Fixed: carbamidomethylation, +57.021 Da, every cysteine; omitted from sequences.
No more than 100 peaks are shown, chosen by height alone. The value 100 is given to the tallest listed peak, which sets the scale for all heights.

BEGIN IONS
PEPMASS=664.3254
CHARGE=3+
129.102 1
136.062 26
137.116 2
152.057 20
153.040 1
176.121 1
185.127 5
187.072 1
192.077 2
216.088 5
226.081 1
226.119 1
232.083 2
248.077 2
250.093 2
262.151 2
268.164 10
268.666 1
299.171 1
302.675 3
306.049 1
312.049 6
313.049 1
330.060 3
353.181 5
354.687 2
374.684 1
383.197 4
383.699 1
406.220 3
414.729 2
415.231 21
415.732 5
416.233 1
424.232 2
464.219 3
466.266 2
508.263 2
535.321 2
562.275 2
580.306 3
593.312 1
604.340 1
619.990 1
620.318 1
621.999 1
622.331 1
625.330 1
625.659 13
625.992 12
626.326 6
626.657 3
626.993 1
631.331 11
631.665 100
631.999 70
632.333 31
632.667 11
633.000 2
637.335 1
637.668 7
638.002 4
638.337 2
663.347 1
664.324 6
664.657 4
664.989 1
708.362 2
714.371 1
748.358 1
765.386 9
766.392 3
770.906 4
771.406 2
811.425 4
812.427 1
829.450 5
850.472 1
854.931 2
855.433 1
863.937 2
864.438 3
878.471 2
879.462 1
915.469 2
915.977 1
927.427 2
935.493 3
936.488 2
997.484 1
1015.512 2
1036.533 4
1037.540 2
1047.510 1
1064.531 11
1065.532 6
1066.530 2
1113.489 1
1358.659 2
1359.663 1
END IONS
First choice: R[Label:13C(6)15N(4)]ADLNQGIGEPQS[Phospho]PSR[Label:13C(6)15N(4)]R[Label:13C(6)15N(4)] (secure, 99%)
Chemical formula: C58[13C]18H130N17[15N]12O30P
Matched intensity: 70%
Bond coverage: 11 of 16
From protein: EF-hand domain-containing protein D2 (EFHD2, Q96C19)
Taxon: Homo sapiens
Fragment assignments: 176.121: y2++, 185.127: y1, 187.072: internal AD, 226.119: internal PQ, 268.164: y4++, 268.666: y4++ 13C, 299.171: internal QGI, 302.675: y5-H3PO4++, 353.181: b3, 354.687: b6++, 374.684: b7-NH3++, 383.197: b7++, 383.699: b7++ 13C, 415.231: y7-H3PO4++, 415.732: y7-H3PO4++ 13C, 416.233: y7-H3PO4++ 13C2, 464.219: y7++, 466.266: b4, 508.263: y9-H3PO4++, 535.321: y4, 580.306: b5, 593.312: y11-H3PO4++, 604.340: y5-H3PO4, 631.665: precursor-H3PO4+++, 631.999: precursor-H3PO4+++ 13C, 632.333: precursor-H3PO4+++ 13C2, 632.667: precursor-H3PO4+++ 13C3, 664.324: precursor+++, 664.657: precursor+++ 13C, 664.989: precursor+++ 13C2, 708.362: b6, 714.371: y13-H3PO4++, 748.358: b7-NH3, 765.386: b7, 766.392: b7 13C, 770.906: y14-H3PO4++, 771.406: y14-H3PO4++ 13C, 829.450: y7-H3PO4, 850.472: a8, 854.931: b16-H3PO4++, 855.433: b16-H3PO4++ 13C, 863.937: y16-H3PO4++, 864.438: y16-H3PO4++ 13C, 878.471: b8, 879.462: b8 13C, 927.427: y7, 935.493: b9, 936.488: b9 13C, 1015.512: y9-H3PO4, 1036.533: a10, 1037.540: a10 13C, 1047.510: b10-NH3, 1064.531: b10, 1065.532: b10 13C, 1066.530: b10 13C2, 1113.489: y9, 1358.659: b13-H3PO4, 1359.663: b13-H3PO4 13C

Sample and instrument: The specimen is from Homo sapiens. The instrument in this experiment was Orbitrap Fusion.